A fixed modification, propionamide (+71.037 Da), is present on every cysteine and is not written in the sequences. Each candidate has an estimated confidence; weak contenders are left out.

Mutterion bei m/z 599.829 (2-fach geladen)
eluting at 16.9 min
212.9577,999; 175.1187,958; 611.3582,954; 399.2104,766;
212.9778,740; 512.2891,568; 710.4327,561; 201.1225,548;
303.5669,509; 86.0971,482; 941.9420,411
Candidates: {"VTNSSVVISHR": "confident, 99%"}
Modified residues: none
Molecular formula: C50H87N17O17
Monoisotopic mass: 1197.6466 Da
Share of listed intensity explained: 65%
Bonds covered: 6 of 10
From protein: F-box only protein 6 (FBXO6, Q3SX24)
Location: 243-253
Precursor neutral mass: 1197.643 Da
Stretches of unproven order: V1-T2, N3-S5, S9-H10
Ions assigned:
y1 175.1187
y3 399.2104
y4 512.2891
y5 611.3582
y6 710.4327
b2 201.1225
imm L/I 86.0971

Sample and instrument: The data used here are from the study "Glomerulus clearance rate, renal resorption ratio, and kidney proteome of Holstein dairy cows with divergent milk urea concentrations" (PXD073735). Sample from Bos taurus. Recorded for this sample: strain: German Holstein; material: kidney cortex and medulla; medium: total mixed ration, 15% crude protein. The protein sample was treated with trypsin for digestion. The instrument in this experiment was Q Exactive HF.